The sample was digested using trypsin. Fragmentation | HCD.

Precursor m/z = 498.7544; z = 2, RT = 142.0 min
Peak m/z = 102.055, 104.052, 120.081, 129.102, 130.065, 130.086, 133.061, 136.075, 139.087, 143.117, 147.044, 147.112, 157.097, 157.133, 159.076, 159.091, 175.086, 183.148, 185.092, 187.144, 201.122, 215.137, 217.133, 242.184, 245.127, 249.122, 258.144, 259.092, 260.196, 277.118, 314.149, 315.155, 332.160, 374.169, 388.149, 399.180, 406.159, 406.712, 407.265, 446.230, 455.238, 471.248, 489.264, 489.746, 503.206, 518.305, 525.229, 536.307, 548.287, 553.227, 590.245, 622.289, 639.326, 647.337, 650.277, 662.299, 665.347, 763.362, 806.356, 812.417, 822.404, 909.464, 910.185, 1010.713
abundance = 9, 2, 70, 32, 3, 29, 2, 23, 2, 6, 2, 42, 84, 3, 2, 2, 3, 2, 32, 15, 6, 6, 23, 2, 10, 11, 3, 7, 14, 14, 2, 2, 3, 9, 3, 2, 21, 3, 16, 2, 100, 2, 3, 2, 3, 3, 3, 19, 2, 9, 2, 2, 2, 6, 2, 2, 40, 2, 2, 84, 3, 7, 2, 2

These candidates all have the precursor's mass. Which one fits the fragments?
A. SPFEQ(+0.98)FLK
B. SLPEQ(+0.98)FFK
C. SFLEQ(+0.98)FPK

Choose A, SPFEQ(+0.98)FLK. The counts of b and y ions that match are 12 for A, 4 for B and 3 for C.

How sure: near certain, 99%
Peak identities:
455.238,y7²⁺
157.097,a2
812.417,y6
120.081,imm F
147.112,y1
665.347,y5
129.102,y1-H2O
185.092,b2
130.086,y1-NH3
217.133,int. PF-CO
406.159,int. FEQ(+0.98)
536.307,y4
407.265,y3
260.196,y2
277.118,int. FE
249.122,int. FE-CO
245.127,int. PF
102.055,imm E
553.227,int. FEQ(+0.98)F
374.169,int. PFE
259.092,int. EQ(+0.98)
909.464,y7
647.337,y5-H2O
406.712,y6²⁺
388.149,int. FEQ(+0.98)-H2O
332.160,b3
446.230,y7-H2O²⁺
590.245,b5
763.362,int. PFEQ(+0.98)FL
650.277,int. PFEQ(+0.98)F
314.149,b3-H2O
489.746,precursor-H2O²⁺
242.184,y2-H2O